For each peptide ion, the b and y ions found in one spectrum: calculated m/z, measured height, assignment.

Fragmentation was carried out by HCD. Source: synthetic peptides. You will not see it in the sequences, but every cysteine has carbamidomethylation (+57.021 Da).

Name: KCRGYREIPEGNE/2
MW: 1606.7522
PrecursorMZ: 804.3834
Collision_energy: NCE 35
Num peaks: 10
148.060 333 y1
475.735 333 b7²⁺
532.277 166 b8²⁺
545.220 999 y5
645.325 999 b10²⁺
658.304 166 y6
660.321 166 y11²⁺
730.857 500 b12²⁺
787.347 333 y7
1163.533 333 y10

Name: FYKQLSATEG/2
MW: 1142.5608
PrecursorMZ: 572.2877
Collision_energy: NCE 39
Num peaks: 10
205.082 368 y2
306.130 368 y3
311.139 368 b2
384.208 105 b6²⁺
439.234 210 b3
567.293 999 b4
680.377 421 b5
767.409 210 b6
833.436 210 y8
838.446 158 b7

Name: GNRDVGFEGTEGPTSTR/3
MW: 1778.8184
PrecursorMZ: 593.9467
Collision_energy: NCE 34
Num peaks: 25
175.119 80 y1
276.167 50 y2
281.153 150 y5²⁺
309.664 10 y6²⁺
328.173 30 b3
363.199 150 y3
424.709 10 y8²⁺
443.200 100 b4
464.246 150 y4
466.715 10 b9²⁺
517.239 20 b10²⁺
542.268 100 b5
561.299 490 y5
599.290 250 b6
618.321 999 y6
746.358 300 b7
747.363 450 y7
848.411 130 y8
875.401 230 b8
905.432 230 y9
932.422 150 b9
1033.470 40 b10
1034.475 50 y10
1162.512 40 b11
1219.534 30 b12